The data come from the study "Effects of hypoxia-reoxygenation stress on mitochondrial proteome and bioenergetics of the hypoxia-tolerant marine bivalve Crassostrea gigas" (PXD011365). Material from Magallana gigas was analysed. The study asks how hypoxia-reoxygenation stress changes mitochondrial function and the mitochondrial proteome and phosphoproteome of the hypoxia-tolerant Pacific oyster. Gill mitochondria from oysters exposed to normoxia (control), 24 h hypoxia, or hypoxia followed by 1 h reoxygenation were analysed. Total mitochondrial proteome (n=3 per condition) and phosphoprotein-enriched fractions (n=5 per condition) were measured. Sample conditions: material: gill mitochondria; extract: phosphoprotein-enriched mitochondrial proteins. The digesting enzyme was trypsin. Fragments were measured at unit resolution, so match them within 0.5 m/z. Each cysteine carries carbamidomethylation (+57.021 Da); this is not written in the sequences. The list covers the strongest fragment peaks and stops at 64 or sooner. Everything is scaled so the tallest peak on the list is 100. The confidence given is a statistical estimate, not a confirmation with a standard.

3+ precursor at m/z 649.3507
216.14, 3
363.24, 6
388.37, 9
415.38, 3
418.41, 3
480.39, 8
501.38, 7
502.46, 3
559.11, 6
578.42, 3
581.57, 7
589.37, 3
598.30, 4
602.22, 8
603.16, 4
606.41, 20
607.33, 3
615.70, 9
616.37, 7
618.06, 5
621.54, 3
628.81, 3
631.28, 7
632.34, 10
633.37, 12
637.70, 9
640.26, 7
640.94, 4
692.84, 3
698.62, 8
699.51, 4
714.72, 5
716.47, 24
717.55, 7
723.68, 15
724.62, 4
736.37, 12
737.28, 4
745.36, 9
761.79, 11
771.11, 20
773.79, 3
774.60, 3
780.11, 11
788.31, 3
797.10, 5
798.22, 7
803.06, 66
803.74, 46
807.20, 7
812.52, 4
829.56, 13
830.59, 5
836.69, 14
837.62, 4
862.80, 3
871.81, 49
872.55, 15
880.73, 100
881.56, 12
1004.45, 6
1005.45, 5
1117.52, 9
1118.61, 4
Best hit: SVFGSFYTDIINTLLQK, probability 90%
Modified residues: none; Elemental formula: C91H140N20O27; Precursor mass error: +5.4 ppm; Matched intensity: 41%; Cleavages seen: 9 of 16; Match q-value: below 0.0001; Precursor neutral mass: 1945.030 Da; Residues whose order the peaks leave open: S1-V2, G4-Y7, T8-D9, N12-T13, Q16-K17
Peak identities:
m/z 363.24: a4
m/z 388.37: y3
m/z 415.38: y7^2+
m/z 501.38: y4
m/z 502.46: y4 13C
m/z 615.70: b11^2+
m/z 716.47: y6
m/z 717.55: y6 13C
m/z 723.68: b13^2+
m/z 771.11: b14-18^2+
m/z 780.11: b14^2+
m/z 788.31: b7
m/z 807.20: y14^2+
m/z 812.52: y7-17
m/z 829.56: y7
m/z 830.59: y7 13C
m/z 836.69: b15^2+
m/z 880.73: y15^2+
m/z 1004.45: b9
m/z 1005.45: b9 13C
m/z 1117.52: b10
m/z 1118.61: b10 13C